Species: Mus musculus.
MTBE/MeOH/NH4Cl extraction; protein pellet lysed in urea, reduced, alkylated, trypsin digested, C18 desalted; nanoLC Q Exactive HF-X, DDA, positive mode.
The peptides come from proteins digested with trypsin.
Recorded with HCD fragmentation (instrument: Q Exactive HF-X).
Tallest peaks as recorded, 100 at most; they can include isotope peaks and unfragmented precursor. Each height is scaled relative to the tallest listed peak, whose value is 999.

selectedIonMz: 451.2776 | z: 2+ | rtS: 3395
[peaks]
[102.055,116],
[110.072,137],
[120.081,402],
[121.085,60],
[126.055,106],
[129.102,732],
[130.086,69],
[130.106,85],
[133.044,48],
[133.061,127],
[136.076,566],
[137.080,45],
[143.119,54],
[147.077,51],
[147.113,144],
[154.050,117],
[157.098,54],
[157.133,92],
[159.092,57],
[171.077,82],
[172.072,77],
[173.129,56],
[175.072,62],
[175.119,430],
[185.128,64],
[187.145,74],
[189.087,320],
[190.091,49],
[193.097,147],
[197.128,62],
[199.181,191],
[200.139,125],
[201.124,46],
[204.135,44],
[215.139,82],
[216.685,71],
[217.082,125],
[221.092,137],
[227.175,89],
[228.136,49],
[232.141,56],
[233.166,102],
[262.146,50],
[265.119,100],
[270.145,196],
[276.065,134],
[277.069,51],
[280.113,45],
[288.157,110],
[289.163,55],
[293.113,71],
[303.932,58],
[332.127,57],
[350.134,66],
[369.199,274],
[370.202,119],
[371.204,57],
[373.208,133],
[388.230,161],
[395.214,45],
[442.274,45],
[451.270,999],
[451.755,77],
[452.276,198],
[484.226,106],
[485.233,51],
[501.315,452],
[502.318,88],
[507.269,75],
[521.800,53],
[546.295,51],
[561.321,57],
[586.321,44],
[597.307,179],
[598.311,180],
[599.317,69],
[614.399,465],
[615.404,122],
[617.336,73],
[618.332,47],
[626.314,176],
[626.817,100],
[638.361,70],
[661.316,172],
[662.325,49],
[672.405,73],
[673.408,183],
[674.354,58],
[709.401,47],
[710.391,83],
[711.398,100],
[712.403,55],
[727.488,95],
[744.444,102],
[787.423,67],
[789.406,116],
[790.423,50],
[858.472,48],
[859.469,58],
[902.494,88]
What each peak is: y1 (175.119), y3 (388.230), y4 (501.315), y5 (614.399), y6 (727.488), b2 (175.072), b3 (288.157), b3-18 (270.145), a2 (147.077), precursor-18^2 (442.274), y4 iso1 (502.318), y5 iso1 (615.404)
Top hit: SSIIIVNR (confidence 0.98)
PTMs: none
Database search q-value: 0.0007
Order not shown by the fragments: V6-N7
Probably co-isolated: SEDC(cam)FILDHGR (3+), giving b2 (217.082), y2 (232.141), y3 (369.199), y4 (484.226), y5 (597.307), y6 (710.391)